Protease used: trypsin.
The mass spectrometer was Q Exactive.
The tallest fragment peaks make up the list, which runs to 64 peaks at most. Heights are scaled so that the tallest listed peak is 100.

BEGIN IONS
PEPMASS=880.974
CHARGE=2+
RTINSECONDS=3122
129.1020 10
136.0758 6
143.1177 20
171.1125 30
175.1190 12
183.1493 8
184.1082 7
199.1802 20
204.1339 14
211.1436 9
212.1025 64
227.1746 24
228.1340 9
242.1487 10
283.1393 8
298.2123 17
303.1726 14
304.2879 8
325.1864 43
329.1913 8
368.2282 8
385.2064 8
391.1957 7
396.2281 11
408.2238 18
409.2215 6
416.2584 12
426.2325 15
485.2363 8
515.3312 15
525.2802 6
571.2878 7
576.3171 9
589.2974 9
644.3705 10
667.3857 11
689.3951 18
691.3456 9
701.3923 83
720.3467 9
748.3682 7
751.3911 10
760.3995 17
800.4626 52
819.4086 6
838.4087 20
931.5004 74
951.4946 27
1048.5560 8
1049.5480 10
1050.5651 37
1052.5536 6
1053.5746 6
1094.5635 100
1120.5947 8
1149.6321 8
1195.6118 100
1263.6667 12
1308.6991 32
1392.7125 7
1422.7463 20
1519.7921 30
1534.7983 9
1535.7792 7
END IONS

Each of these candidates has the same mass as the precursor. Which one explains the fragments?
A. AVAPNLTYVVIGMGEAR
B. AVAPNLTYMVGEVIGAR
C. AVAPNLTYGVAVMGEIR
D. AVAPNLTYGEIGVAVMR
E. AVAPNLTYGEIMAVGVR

The answer is B. b and y ions with a match: 11 for A, 16 for B, 11 for C, 11 for D and 11 for E.

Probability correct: 0.99
Matched peaks: {"1195.6118": "y11", "1094.5635": "y10", "701.3923": "y7", "931.5004": "y9", "212.1025": "internal-PN", "800.4626": "y8", "325.1864": "internal-PNL", "1308.6991": "y12", "171.1125": "b2", "1519.7921": "y14", "143.1177": "a2", "1422.7463": "y13", "760.3995": "y14++", "515.3312": "y5", "426.2325": "internal-PNLT", "303.1726": "y3", "175.1190": "y1", "416.2584": "y4", "242.1487": "b3", "751.3911": "y14-H2O++", "644.3705": "y6", "228.1340": "internal-NL", "589.2974": "y11-H2O++", "283.1393": "internal-APN", "385.2064": "internal-VGEV", "184.1082": "internal-PN-CO", "136.0758": "immonium Y"}